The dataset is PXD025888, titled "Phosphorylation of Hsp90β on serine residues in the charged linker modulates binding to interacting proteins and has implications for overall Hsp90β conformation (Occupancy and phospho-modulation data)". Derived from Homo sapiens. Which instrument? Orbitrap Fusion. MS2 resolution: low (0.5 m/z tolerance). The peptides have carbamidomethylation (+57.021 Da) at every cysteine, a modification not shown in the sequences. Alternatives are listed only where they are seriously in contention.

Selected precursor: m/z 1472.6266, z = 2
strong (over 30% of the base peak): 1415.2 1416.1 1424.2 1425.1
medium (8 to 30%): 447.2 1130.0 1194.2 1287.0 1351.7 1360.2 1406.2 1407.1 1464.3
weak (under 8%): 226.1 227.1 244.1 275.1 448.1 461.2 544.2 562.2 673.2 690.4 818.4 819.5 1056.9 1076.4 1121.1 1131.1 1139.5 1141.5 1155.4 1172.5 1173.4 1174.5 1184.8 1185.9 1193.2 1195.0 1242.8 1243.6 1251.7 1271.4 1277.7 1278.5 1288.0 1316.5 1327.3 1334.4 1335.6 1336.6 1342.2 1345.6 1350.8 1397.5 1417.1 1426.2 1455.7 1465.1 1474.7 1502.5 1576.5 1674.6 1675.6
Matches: no peptide assigned
Precursor neutral mass: 2943.239 Da